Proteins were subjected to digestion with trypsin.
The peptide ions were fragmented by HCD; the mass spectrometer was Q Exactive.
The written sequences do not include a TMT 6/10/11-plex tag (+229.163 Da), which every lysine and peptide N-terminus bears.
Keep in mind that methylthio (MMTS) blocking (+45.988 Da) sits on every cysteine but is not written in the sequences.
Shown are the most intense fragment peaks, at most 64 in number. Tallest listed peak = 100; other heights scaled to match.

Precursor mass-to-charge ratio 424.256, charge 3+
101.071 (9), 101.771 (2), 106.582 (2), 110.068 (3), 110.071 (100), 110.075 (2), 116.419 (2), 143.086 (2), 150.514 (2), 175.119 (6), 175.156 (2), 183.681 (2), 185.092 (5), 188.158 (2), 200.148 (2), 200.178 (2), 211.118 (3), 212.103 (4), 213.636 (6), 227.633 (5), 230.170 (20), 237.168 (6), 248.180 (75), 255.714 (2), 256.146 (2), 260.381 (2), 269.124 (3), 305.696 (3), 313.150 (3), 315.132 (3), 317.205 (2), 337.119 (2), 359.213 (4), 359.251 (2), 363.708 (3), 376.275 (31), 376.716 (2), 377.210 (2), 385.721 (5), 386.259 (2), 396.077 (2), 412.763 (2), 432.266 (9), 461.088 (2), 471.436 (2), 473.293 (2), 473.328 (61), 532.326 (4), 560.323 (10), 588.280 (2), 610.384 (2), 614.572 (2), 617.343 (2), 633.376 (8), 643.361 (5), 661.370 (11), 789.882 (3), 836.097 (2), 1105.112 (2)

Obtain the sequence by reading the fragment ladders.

At charge 3+, a precursor m/z of 424.256 gives a neutral mass of 1269.746 Da.

From the C-terminus, the y series, with water plus one proton (19.018) as its origin:
y1 376.275: +357.257 = K(+229.16)
y2 473.328: +97.053 = P
y3 610.384: +137.056 = H
Spacing between the final y ion and MH+: 660.37 = a gap of unknown composition

Take a proton (1.007) as the start and read the b series from the N-terminus:
b2 432.266: +431.259 = maybe A + M, or T + T, after taking off the terminal +229.16; order not shown
b3 560.323: +128.057 = Q
b4 661.370: +101.047 = T
Spacing between the final b ion and MH+ minus water: 591.37 = a gap of unknown composition

What the steps support is <gap 431.259>QTHPK; they leave the rest open.

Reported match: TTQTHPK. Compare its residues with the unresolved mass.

Gap 431.259 -> [TMT6plex]-TT (431.258)
Its calculated mass is 1269.745 Da, and the precursor gives 1269.746.

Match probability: 0.85
Interpreted peaks: 101.071 imm Q; 110.071 imm H; 230.170 cleaved tag; 237.168 y2++; 305.696 y3++; 359.251 y1-NH3; 376.275 y1; 432.266 b2; 473.328 y2; 532.326 a3; 560.323 b3; 610.384 y3; 633.376 a4; 643.361 b4-H2O; 661.370 b4